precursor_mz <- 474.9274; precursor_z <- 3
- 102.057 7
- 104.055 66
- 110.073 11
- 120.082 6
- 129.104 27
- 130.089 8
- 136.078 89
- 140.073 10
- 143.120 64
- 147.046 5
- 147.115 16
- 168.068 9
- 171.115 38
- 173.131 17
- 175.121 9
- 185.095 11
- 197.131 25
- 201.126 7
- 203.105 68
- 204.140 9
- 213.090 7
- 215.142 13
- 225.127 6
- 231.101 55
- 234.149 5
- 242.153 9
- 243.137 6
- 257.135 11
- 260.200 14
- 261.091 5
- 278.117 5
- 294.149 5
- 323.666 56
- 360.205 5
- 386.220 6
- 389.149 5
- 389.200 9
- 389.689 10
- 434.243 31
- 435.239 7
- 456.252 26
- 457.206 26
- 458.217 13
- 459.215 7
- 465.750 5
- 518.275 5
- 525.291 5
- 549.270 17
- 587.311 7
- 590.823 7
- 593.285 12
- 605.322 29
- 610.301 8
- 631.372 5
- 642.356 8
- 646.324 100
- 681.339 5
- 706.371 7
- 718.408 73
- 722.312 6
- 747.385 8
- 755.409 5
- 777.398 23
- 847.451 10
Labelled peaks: 147.115: y1 | 234.149: y2 | 518.275: y4 | 631.372: y5 | 590.823: y10^2 | 243.137: b2 | 129.104: y1-H2O | 130.089: y1-NH3 | 525.291: y9-NH3^2 | 225.127: b2-H2O | 102.057: a1 | 215.142: a2 | 110.073: imm H | 120.082: imm F
Best match: ELNQAHVLFHSK - 0.90
PTMs: none | Chemical formula: C64H99N19O18 | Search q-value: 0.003 | Taxon: Carnobacterium maltaromaticum | Measured neutral mass: 1421.760 Da

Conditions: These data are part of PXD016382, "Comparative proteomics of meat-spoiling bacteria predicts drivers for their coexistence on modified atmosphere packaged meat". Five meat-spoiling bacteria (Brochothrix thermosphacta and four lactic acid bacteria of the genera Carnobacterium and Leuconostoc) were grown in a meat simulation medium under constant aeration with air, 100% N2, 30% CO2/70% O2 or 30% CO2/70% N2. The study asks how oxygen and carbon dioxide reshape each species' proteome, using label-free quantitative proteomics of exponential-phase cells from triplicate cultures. Sample details: material: bacterial cells; medium: meat simulation medium; time: exponential growth phase. Proteolysis: trypsin. How were the spectra acquired? On Q Exactive HF-X, using HCD.